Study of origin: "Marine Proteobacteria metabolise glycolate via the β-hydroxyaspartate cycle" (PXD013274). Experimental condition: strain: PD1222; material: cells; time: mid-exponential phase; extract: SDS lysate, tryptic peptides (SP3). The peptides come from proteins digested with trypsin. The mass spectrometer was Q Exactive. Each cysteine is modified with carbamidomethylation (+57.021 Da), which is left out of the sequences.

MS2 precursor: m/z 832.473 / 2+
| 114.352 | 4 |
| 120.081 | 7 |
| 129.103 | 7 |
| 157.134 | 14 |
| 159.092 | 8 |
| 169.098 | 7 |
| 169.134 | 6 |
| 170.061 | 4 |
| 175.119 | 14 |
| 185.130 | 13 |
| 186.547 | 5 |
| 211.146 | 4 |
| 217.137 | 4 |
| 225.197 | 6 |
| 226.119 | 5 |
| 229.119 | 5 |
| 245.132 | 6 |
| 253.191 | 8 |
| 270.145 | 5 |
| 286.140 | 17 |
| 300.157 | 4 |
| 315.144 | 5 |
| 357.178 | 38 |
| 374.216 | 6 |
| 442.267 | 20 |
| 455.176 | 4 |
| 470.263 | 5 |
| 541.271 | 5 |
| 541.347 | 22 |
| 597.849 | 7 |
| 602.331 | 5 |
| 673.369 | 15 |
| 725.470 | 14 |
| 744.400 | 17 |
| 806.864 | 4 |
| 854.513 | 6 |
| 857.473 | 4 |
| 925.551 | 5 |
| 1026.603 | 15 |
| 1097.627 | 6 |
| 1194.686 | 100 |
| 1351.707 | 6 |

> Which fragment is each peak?
157.134: a2
169.098: internal PA
175.119: y1
185.130: b2
211.146: internal LP
229.119: internal LD
270.145: internal PAT
286.140: internal LDG
300.157: b3
357.178: b4
442.267: a5
470.263: b5
541.347: y5
597.849: y12++
725.470: y7
854.513: y8
925.551: y9
1026.603: y10
1097.627: y11
1194.686: y12

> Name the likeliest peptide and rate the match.
- ALDGLPATAEALPVVAR 0.99

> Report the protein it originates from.
FMN-dependent alpha-hydroxy acid dehydrogenase (Pden_4676, A1BB43), residues 264 to 280.

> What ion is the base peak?
You are looking at y12 at m/z 1194.686, which corresponds to the last 12 residues (PATAEALPVVAR), charge 1+.

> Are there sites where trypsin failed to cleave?
No, none.